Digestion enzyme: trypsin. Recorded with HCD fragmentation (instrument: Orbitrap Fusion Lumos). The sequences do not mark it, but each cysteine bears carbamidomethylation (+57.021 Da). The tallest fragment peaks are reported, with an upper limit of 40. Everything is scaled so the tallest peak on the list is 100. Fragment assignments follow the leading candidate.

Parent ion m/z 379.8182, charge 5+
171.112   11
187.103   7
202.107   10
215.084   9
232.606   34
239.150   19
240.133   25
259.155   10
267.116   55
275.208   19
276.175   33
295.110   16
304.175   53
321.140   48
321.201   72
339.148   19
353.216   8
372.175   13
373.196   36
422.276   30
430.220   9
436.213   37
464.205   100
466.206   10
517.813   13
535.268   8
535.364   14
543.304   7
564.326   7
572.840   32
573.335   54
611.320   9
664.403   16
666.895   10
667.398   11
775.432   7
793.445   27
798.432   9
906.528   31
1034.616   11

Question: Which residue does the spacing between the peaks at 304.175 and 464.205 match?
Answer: Observed 160.030, residue mass 160.031, matched to cysteine (C) with carbamidomethylation.

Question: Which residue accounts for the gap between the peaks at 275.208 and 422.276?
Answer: The distance between the peaks is 147.068, which fits the residue mass of phenylalanine (F), 147.068.

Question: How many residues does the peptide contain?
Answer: Number of residues: 15.

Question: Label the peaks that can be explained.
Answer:
275.208  y2
422.276  y3
535.364  y4
664.403  y5
793.445  y6
906.528  y7
1034.616  y8
517.813  y8++
666.895  y11++
304.175  b2
464.205  b3
232.606  b3++
775.432  y6-H2O
572.840  y9-H2O++
573.335  y9-NH3++
543.304  b9-NH3++
436.213  a3
171.112  int(GL)
372.175  int(IEE)
667.398  y11++ M+1

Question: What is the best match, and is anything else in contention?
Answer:
  RFCVGLQKIEEIFKK - high

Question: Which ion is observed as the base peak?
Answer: m/z 464.205, ion b3, the first 3 residues (RFC), charge 1+.

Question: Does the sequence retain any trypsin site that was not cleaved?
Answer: 3 missed, following R1, K8 and K14.